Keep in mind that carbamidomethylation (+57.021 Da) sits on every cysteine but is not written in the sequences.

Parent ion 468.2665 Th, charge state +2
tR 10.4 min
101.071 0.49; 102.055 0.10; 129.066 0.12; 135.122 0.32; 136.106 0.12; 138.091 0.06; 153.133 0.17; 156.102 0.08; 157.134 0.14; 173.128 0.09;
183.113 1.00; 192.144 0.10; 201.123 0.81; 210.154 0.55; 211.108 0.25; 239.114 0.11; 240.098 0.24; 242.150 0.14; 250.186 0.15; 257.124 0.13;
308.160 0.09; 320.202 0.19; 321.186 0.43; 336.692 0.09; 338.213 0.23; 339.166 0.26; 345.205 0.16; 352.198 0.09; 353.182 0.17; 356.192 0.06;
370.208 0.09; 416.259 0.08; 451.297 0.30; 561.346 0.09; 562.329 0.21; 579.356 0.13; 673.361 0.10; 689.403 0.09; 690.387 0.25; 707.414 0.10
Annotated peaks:
m/z 101.071: Q immonium
m/z 102.055: a1
m/z 135.122: y1-H2O
m/z 136.106: y1-NH3
m/z 153.133: y1
m/z 192.144: y2-H2O
m/z 201.123: a2
m/z 210.154: y2
m/z 211.108: b2-H2O
m/z 242.150: int. QL
m/z 257.124: int. QQ
m/z 320.202: y3-H2O
m/z 321.186: y3-NH3
m/z 338.213: y3
m/z 339.166: b3-H2O
m/z 356.192: int. VQQ
m/z 370.208: int. QQL
m/z 451.297: y4
m/z 562.329: y5-NH3
m/z 579.356: y5
m/z 690.387: y6-NH3
m/z 707.414: y6
Candidate: EVQQLQGK(+6)
Assignment confidence: secure, 99%
Modified residues: a heavy SILAC label on K8 | Matched intensity: 65% | Cleavages seen: 6 of 7 | From protein: Ribosome-binding protein 1 (Rrbp1, Q99PL5) | Protein's organism: Mus musculus | Measured neutral mass: 934.518 Da | Residues the ladder does not order: E1-V2

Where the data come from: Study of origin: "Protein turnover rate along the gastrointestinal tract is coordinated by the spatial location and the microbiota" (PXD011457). Origin (species): Mus musculus. Recorded for this sample: treatment: germ-free. Digestion protease: trypsin. Fragmentation was carried out by HCD.